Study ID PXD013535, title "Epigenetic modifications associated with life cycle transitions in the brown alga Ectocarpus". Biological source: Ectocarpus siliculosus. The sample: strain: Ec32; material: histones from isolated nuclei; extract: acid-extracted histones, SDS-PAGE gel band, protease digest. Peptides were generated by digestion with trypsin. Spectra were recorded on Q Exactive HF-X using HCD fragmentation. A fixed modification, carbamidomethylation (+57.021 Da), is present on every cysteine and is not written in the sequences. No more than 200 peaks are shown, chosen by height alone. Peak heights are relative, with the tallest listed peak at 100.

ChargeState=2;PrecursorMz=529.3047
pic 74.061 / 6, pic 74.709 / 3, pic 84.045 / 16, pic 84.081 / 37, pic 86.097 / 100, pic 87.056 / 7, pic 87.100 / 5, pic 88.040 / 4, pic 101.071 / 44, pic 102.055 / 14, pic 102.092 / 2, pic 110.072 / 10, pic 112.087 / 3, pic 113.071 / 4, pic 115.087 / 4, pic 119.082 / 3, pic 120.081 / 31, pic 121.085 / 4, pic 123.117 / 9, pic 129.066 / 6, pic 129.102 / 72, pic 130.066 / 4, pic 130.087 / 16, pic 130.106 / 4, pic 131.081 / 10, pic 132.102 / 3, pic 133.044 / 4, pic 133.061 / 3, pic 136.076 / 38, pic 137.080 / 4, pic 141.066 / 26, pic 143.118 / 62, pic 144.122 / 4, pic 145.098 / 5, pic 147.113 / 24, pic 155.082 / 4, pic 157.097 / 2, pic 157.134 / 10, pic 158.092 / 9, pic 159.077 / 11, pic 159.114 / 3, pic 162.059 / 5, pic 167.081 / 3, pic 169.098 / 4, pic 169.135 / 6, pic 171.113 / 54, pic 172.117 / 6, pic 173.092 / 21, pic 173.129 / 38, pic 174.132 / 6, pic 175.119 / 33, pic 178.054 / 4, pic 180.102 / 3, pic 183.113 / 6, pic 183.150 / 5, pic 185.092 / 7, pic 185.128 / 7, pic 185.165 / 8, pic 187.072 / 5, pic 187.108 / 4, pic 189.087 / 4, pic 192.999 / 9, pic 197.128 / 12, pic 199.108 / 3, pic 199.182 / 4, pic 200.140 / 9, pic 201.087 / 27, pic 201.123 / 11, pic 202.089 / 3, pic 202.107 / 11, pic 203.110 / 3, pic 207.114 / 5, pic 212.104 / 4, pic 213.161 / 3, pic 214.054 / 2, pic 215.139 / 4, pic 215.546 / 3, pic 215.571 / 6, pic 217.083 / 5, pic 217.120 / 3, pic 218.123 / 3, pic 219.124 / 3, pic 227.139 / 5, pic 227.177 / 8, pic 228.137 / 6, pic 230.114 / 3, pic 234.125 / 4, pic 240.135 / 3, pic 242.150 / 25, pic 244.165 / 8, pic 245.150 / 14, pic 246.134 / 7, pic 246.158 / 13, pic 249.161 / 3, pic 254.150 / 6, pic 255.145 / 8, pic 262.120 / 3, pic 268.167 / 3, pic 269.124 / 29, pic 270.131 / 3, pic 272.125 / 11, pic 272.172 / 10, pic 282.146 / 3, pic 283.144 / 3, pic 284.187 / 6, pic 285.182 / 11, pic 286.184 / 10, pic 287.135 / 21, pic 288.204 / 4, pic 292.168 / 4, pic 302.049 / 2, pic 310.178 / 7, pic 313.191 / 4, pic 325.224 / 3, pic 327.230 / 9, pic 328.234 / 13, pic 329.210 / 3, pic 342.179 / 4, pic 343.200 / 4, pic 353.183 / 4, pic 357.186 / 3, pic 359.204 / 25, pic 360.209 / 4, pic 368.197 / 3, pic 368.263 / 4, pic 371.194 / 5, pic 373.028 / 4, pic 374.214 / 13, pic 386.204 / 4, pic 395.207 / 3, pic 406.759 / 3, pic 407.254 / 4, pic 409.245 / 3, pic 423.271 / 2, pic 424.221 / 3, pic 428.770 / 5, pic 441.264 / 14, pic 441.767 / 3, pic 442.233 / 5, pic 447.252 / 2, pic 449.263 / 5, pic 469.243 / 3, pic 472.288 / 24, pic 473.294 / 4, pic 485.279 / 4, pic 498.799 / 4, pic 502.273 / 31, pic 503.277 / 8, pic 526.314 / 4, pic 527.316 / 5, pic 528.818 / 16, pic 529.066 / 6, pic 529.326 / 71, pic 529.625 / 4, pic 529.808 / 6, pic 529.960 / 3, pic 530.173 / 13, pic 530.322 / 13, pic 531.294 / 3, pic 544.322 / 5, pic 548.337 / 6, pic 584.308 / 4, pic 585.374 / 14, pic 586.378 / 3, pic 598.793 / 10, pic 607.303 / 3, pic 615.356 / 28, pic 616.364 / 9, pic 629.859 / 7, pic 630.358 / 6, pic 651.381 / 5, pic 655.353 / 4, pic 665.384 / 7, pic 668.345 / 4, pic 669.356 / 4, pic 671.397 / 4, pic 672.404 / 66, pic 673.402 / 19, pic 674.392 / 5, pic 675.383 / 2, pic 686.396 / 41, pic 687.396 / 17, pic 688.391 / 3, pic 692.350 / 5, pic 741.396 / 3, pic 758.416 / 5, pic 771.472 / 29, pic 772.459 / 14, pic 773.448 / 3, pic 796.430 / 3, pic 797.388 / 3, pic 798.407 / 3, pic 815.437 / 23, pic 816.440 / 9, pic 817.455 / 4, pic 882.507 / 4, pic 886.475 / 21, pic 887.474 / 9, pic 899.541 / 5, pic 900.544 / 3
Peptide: GTQVSLISPR, probability 0.99
PTMs: none
Molecular formula: C45H80N14O15
Share of listed intensity explained: 28%
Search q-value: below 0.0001
Source protein: Sm-like protein LSm7 (Lsm7, D8LPU6)
Taxon: Ectocarpus siliculosus
Stretches of unproven order: G1-T2
Fragment ions: T immonium 74.061, Q-NH3 immonium 84.045, L/I immonium 86.097, L/I immonium M+1 87.100, Q immonium 101.071, R-NH3 immonium 112.087, a2 131.081, b2-H2O 141.066, y1-NH3 158.092, b2 159.077, y1 175.119, y2-NH3 255.145, b3-H2O 269.124, b3-H2O M+1 270.131, y2 272.172, y5-H2O++ 284.187, b3 287.135, y3-NH3 342.179, y3 359.204, y3 M+1 360.209, b4-H2O 368.197, b4 386.204, y8-H2O++ 441.264, y8-H2O++ M+1 441.767, y4 472.288, y4 M+1 473.294, y5 585.374, y5 M+1 586.378, y6 672.404, y6 M+1 673.402, y7 771.472, y8-NH3 882.507